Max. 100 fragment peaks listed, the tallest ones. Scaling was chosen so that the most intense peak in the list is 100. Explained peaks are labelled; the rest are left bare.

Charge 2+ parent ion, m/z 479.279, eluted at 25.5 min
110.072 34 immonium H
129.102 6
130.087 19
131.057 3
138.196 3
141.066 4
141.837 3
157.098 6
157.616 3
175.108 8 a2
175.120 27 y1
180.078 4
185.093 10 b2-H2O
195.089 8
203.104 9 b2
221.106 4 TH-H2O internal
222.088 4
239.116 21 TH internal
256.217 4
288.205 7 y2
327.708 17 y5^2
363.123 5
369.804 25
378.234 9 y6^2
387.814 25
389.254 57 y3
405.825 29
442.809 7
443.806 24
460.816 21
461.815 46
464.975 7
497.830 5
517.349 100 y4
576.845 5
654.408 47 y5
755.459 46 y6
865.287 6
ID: TTTHKTLR, near certain, 99%
Modified residues: none; Elemental formula: C40H72N14O13; Calculated monoisotopic mass: 956.5403 Da; Measured neutral mass: 956.543 Da

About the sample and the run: The sample is from Homo sapiens. The peptide ions were fragmented by HCD.